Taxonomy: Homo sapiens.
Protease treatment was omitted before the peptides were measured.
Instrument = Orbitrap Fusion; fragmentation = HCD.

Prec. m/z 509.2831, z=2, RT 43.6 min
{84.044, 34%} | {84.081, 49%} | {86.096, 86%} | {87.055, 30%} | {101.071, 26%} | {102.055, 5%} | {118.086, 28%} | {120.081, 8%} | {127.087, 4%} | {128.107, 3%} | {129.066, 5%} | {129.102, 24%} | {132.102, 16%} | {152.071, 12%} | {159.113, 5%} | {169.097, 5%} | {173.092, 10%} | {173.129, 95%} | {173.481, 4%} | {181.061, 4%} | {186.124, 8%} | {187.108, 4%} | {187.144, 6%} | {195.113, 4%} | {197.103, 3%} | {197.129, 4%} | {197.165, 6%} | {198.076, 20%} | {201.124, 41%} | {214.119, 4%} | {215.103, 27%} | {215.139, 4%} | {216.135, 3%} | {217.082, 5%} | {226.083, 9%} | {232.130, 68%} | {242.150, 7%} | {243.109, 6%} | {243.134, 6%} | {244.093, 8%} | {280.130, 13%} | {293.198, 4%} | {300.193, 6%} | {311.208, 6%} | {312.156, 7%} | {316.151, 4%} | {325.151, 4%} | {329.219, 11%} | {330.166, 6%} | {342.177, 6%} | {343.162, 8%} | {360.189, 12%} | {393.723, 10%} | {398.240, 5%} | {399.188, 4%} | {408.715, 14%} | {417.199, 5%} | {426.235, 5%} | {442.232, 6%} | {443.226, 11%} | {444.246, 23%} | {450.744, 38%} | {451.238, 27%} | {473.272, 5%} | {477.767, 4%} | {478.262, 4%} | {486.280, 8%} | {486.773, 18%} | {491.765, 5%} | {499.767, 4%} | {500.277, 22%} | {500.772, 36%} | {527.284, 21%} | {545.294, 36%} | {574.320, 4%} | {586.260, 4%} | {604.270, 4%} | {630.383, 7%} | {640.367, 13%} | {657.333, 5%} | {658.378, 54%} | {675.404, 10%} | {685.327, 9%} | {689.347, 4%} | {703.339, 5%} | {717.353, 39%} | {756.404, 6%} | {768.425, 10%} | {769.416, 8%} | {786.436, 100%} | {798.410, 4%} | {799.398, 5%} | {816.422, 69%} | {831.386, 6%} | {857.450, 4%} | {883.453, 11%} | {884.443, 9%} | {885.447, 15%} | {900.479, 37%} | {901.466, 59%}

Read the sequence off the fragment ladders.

Since the precursor at m/z 509.2831 has charge 2+, its neutral mass is 1016.552 Da.

From the C-terminus, the y series, with water plus one proton (19.018) as its origin:
y1 118.086: +99.068 = V
y2 232.130: +114.044 = N
y3 360.189: +128.059 = Q
y4 473.272: +113.083 = L/I
y5 574.320: +101.048 = T
y6 689.347: +115.027 = D
Difference between MH+ and the last y ion: 328.21 = a gap (residues unknown)

Series: b; read from: N-terminus; start: a proton (1.007):
b2 216.135: +215.128 = a gap that fits K + S (order open)
b3 329.219: +113.084 = L/I
b4 444.246: +115.027 = D
b5 545.294: +101.048 = T
b6 658.378: +113.084 = L/I
b7 786.436: +128.058 = Q
b8 900.479: +114.043 = N
Going from the last b ion to the whole peptide (MH+ minus water): 99.07 = V

Sequence with mass gaps: <gap 215.128>LDTLQNV. Each L may be isoleucine.

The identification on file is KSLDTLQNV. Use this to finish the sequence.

215.128: KS, 215.127 by calculation
Whole peptide: calculated 1016.550 Da, measured 1016.552.

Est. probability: 99%
Fragment assignments: 84.044: immonium Q-NH3 | 84.081: immonium K-NH3 | 86.096: immonium L/I | 87.055: immonium N | 101.071: immonium Q | 118.086: y1 | 187.144: TL-CO internal | 197.129: TL-H2O internal | 214.119: y2-H2O | 215.103: y2-NH3 | 215.139: TL internal | 216.135: b2 | 217.082: DT internal | 232.130: y2 | 242.150: LQ internal | 243.109: QN internal | 311.208: b3-H2O | 312.156: LDT-H2O internal | 316.151: SLD internal | 329.219: b3 | 330.166: LDT internal | 342.177: y3-H2O | 343.162: y3-NH3 | 360.189: y3 | 393.723: b7++ | 417.199: SLDT internal | 426.235: b4-H2O | 442.232: b8-NH3++ | 444.246: b4 | 450.744: b8++ | 473.272: y4 | 500.277: parent-H2O++ | 500.772: parent-NH3++ | 527.284: b5-H2O | 545.294: b5 | 574.320: y5 | 630.383: a6 | 640.367: b6-H2O | 658.378: b6 | 689.347: y6 | 768.425: b7-H2O | 769.416: b7-NH3 | 786.436: b7 | 883.453: b8-NH3 | 900.479: b8
Probably co-isolated: SLVGRENEL (2+), giving 132.102: y1 | 201.124: b2 | 300.193: b3 | 717.353: y6 | 756.404: b7 | 816.422: y7 | 885.447: b8